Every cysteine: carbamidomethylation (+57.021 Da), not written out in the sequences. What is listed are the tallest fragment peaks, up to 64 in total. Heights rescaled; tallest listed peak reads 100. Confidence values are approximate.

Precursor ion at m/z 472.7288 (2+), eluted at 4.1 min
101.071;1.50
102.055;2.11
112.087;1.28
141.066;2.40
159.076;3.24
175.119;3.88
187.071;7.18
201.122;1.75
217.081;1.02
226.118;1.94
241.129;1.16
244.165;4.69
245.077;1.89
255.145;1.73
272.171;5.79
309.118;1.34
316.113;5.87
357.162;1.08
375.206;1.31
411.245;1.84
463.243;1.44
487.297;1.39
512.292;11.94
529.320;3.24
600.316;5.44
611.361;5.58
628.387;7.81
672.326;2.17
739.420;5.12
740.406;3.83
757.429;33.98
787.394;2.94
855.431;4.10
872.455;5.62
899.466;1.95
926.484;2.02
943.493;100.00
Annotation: {"244.165": "y2", "375.206": "y3", "600.316": "y5", "217.081": "b2", "102.055": "a1", "101.071": "Q immonium"}
Proposed peptide: ESQPQMPK
Confidence in the match: strong
Close rivals: n/a
Mods: none
Precursor mass error: -0.3 ppm
Matched intensity: 6%
Bond coverage: 4 of 7
Precursor neutral mass: 943.443 Da
Stretches of unproven order: E1-S2, P4-Q5, P7-K8

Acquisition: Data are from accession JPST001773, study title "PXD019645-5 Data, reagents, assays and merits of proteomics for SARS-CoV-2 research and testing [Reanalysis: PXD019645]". Cleaved with trypsin. Instrument | Orbitrap Fusion Lumos.